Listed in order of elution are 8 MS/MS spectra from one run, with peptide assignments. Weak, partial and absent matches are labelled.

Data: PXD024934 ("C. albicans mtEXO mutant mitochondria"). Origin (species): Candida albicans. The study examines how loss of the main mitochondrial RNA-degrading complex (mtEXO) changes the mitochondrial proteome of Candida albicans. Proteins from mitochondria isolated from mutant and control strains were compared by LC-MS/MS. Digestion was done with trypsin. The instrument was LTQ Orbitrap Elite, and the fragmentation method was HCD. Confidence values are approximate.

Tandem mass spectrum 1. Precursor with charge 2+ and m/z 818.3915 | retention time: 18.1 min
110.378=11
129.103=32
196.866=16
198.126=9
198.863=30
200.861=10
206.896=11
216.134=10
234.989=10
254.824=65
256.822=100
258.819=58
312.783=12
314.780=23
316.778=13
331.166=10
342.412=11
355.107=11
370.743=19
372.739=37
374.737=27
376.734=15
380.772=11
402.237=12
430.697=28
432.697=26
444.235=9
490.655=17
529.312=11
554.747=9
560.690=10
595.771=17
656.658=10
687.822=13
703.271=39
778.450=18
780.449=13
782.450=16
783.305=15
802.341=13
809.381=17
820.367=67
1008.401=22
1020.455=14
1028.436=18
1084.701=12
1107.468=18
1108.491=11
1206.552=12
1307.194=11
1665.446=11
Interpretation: SKDVVVGNNENSHSK + a sodium ion in place of a proton (+21.982 Da) (site open) - 40%; other - 60%
Precursor neutral mass: 1634.768 Da
Ions assigned: 129.103 [y1-H2O] | 1008.401 [y9] | 1107.468 [y10] | 809.381 [parent-H2O++] | 1206.552 [y11] | 331.166 [b3] | 216.134 [b2] | 198.126 [b2-H2O]

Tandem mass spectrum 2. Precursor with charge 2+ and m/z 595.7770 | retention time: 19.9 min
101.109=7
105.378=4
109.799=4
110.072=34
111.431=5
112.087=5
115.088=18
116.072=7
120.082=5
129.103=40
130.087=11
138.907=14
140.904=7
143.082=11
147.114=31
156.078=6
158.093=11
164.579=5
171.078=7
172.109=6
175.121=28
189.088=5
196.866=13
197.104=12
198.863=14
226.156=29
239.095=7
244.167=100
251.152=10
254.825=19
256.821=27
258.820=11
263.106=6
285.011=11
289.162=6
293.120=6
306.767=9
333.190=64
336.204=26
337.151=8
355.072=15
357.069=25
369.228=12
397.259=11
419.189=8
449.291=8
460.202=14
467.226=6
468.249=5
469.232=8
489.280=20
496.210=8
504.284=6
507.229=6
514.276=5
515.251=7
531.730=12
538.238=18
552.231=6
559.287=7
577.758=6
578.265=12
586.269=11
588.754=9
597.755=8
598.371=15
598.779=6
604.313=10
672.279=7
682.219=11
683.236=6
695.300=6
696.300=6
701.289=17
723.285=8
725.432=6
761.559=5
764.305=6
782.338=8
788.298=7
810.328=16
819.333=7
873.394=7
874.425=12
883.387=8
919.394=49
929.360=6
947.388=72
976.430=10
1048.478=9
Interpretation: AADSLNESHPK + a sodium ion in place of a proton (+21.982 Da) (site open) - 90%
Precursor neutral mass: 1189.539 Da
Ions assigned: 244.167 [y2] | 947.388 [b9] | 919.394 [a9] | 129.103 [y1-H2O] | 110.072 [H immonium] | 147.114 [y1] | 226.156 [y2-H2O] | 115.088 [a2] | 810.328 [b8] | 130.087 [y1-NH3] | 143.082 [b2] | 1048.478 [y9] | 782.338 [a8] | 101.109 [K immonium]

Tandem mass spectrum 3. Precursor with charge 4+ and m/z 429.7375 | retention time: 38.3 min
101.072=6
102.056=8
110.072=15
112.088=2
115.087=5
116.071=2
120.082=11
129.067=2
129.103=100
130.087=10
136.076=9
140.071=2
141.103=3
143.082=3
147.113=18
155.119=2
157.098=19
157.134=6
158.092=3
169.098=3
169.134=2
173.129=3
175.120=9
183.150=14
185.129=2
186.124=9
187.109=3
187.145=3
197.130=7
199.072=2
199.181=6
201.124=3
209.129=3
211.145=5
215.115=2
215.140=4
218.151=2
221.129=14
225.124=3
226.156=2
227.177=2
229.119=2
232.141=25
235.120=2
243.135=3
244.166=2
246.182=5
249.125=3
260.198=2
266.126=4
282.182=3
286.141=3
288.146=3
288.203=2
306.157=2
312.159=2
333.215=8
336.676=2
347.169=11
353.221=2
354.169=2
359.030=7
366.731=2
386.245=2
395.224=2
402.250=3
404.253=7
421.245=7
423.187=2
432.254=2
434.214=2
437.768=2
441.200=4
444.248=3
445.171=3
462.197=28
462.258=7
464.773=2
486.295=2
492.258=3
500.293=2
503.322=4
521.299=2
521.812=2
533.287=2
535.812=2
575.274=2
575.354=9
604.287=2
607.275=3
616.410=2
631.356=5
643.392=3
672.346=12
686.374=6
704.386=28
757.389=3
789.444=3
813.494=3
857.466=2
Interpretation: APHQVGKPIAAAIN(deam)DGR - 99%
Calculated monoisotopic mass: 1714.9115 Da
Precursor error: +5.5 ppm
Explained intensity: 22%
Precursor neutral mass: 1714.921 Da
Ions assigned: 462.197 [y4] | 232.141 [y2] | 110.072 [H immonium] | 347.169 [y3] | 175.120 [y1] | 101.072 [Q immonium] | 158.092 [y1-NH3] | 445.171 [y4-NH3] | 282.182 [internal PIA] | 288.146 [y5++] | 169.098 [b2] | 141.103 [a2] | 500.293 [b10++] | 575.274 [y5] | 533.287 [b5] | 306.157 [b3] | 215.115 [y2-NH3] | 112.088 [R-NH3 immonium] | 535.812 [b11++] | 464.773 [b9++] | 395.224 [y12+++] | 353.221 [internal PIAA] | 434.214 [b4]

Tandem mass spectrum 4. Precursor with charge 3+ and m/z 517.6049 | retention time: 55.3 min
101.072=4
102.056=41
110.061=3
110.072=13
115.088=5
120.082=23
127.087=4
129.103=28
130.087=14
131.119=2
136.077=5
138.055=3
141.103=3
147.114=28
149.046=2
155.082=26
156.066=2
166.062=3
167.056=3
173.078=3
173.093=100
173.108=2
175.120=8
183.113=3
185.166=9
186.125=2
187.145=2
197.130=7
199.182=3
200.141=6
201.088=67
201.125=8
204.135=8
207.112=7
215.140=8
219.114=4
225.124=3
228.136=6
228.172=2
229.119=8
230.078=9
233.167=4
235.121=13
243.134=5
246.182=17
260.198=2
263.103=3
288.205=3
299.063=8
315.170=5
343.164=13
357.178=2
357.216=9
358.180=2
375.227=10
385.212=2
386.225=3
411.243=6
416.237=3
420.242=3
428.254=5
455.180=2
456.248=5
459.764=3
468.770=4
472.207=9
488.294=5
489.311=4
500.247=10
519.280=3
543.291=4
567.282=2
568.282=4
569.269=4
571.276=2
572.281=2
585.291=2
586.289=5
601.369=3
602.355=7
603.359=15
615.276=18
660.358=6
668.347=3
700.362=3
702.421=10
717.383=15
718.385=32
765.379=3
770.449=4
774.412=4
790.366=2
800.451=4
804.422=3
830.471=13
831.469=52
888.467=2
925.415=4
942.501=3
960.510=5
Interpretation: DLRDDPHTIEALR - 90%
Calculated monoisotopic mass: 1549.7849 Da
Precursor error: +5.2 ppm
Explained intensity: 19%
Precursor neutral mass: 1549.793 Da
Ions assigned: 102.056 [E immonium] | 718.385 [y12++] | 615.276 [b5] | 110.072 [H immonium] | 702.421 [y6] | 500.247 [b4] | 229.119 [b2] | 175.120 [y1] | 201.125 [a2] | 411.243 [y7-H2O++] | 468.770 [y8++] | 288.205 [y2] | 420.242 [y7++] | 459.764 [y8-H2O++] | 601.369 [y5]

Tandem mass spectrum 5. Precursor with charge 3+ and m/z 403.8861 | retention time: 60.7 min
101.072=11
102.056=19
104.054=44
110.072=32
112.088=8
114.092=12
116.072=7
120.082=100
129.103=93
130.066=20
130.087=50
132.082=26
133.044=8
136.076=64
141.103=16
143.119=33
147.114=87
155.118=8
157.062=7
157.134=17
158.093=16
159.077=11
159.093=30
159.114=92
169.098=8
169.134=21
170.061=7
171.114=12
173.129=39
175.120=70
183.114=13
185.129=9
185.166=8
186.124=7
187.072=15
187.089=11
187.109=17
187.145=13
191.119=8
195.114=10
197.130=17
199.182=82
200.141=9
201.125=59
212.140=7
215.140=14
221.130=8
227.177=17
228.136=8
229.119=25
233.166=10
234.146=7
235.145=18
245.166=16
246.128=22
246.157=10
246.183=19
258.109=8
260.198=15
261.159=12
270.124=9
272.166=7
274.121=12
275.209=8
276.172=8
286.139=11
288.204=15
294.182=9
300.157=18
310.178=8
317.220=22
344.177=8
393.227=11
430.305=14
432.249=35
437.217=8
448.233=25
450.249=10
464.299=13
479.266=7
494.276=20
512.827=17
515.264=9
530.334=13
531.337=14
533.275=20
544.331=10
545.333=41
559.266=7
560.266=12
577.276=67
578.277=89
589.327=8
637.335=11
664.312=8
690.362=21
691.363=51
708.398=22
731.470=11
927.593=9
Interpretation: KFQEMIDAVK at M+1 - 99%
Calculated monoisotopic mass: 1207.6271 Da
Explained intensity: 32%
Precursor neutral mass: 1208.636 Da (M+1 peak)
Ions assigned: 120.082 [F immonium] | 129.103 [y1-H2O] | 159.114 [y3++] | 147.114 [y1] | 130.087 [y1-NH3] | 104.054 [M immonium] | 545.333 [y5] | 432.249 [y4] | 317.220 [y3] | 533.275 [b4] | 102.056 [E immonium] | 246.183 [y2] | 300.157 [internal IDA] | 101.072 [Q immonium] | 286.139 [internal DAV] | 515.264 [b4-H2O] | 276.172 [b2] | 664.312 [b5]

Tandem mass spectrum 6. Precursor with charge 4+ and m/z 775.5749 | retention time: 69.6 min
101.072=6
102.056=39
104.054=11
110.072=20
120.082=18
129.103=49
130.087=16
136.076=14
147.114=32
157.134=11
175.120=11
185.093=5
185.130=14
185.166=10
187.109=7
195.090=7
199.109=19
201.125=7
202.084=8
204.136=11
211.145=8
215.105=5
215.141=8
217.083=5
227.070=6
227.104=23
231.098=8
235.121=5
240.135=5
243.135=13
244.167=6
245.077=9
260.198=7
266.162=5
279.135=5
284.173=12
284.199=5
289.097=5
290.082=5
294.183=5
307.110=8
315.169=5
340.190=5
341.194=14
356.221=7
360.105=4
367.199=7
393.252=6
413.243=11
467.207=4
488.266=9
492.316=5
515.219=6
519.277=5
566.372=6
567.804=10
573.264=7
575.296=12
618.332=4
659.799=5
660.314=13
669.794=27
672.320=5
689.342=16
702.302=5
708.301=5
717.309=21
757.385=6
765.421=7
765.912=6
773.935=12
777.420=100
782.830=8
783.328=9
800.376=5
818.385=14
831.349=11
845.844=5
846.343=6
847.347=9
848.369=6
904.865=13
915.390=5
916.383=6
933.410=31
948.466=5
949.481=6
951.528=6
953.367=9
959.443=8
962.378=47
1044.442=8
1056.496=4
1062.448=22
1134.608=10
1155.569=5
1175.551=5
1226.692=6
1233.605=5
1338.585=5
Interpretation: KSNQDEEKTEEDMEDDLEDENSFGHK at M+1 - 99%
Calculated monoisotopic mass: 3097.2578 Da
Explained intensity: 49%
Precursor neutral mass: 3098.270 Da (M+1 peak)
Ions assigned: 129.103 [y1-H2O] | 962.378 [b16++] | 102.056 [E immonium] | 147.114 [y1] | 933.410 [y8] | 1062.448 [y9] | 717.309 [b12++] | 110.072 [H immonium] | 199.109 [b2-NH3] | 120.082 [F immonium] | 130.087 [y1-NH3] | 689.342 [y6] | 341.194 [y3] | 818.385 [y7] | 904.865 [b15++] | 284.173 [y2] | 575.296 [y5] | 831.349 [b7] | 104.054 [M immonium] | 953.367 [b16-H2O++] | 847.347 [b14++] | 488.266 [y4] | 783.328 [b13++ M+1] | 959.443 [b8] | 1044.442 [y9-H2O] | 782.830 [b13++] | 573.264 [b5] | 916.383 [y8-NH3] | 101.072 [Q immonium] | 915.390 [y8-H2O] | 659.799 [b11++] | 702.302 [b6] | 1175.551 [y10] | 800.376 [y7-H2O] | 266.162 [y2-H2O] | 672.320 [y6-NH3] | 708.301 [b12-H2O++] | 467.207 [y8++] | 360.105 [internal EDD]

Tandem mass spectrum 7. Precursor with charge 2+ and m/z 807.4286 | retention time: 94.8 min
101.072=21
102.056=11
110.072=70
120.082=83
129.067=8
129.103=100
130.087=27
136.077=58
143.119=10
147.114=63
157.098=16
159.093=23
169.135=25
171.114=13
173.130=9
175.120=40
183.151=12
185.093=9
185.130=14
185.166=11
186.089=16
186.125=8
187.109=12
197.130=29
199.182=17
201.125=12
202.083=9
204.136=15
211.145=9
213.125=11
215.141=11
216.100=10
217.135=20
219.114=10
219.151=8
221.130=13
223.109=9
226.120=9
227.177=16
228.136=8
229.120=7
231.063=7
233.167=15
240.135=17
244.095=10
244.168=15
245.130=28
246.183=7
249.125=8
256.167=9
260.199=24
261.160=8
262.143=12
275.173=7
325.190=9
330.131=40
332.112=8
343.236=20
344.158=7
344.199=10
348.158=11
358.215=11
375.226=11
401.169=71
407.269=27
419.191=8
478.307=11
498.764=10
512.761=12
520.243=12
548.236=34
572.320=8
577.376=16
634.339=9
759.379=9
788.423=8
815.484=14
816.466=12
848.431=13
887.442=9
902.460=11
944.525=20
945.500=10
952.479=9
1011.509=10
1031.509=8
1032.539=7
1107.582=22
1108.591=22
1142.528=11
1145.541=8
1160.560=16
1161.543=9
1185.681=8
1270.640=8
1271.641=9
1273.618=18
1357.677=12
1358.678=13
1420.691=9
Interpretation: GVVSYYESNNLLVR at M+1 - 90%
Calculated monoisotopic mass: 1611.8257 Da
Explained intensity: 22%
Precursor neutral mass: 1612.843 Da (M+1 peak)
Ions assigned: 129.103 [a2] | 136.077 [Y immonium] | 175.120 [y1] | 1108.591 [y9 M+1] | 1107.582 [y9] | 944.525 [y8] | 157.098 [b2] | 815.484 [y7] | 1358.678 [y11 M+1] | 1357.677 [y11] | 102.056 [E immonium] | 1271.641 [y10 M+1] | 325.190 [b4-H2O] | 1420.691 [b13-H2O] | 256.167 [b3] | 1270.640 [y10]

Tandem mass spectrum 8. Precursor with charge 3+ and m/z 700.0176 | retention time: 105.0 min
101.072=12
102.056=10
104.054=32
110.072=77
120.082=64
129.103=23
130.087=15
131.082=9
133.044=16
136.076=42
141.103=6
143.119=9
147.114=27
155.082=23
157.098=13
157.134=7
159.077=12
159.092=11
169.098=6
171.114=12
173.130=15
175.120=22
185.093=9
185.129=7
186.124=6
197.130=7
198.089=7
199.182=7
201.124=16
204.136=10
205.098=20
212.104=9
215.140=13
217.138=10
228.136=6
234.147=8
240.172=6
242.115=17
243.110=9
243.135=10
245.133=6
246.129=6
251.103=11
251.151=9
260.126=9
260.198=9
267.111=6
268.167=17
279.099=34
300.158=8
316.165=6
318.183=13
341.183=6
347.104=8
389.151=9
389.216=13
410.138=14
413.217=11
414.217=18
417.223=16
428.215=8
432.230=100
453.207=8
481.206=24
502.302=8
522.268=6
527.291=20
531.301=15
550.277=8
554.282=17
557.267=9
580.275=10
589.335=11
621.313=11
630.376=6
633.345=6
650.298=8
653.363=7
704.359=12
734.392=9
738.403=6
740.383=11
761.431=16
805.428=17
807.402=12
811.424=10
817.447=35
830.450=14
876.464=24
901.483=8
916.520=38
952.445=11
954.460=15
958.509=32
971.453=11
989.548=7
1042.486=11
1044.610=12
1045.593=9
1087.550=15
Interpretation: SPNQLLQNTFFWAHHEK at M+1 - 85%; SPNQLLQN(deam)TFFWAHHEK - 5%
Either deamidation, or the instrument picked a heavier isotope.
Calculated monoisotopic mass: 2096.0228 Da
Explained intensity: 23%
Precursor neutral mass: 2097.031 Da (M+1 peak)
Ions assigned (first sequence): 110.072 [H immonium] | 120.082 [F immonium] | 147.114 [y1] | 129.103 [y1-H2O] | 130.087 [y1-NH3] | 954.460 [y7] | 157.098 [a2] | 807.402 [y6] | 101.072 [Q immonium] | 159.092 [W immonium] | 621.313 [y5] | 413.217 [y3] | 102.056 [E immonium] | 185.093 [b2] | 550.277 [y4] | 650.298 [y10-NH3++] | 653.363 [b6] | 522.268 [b5-H2O]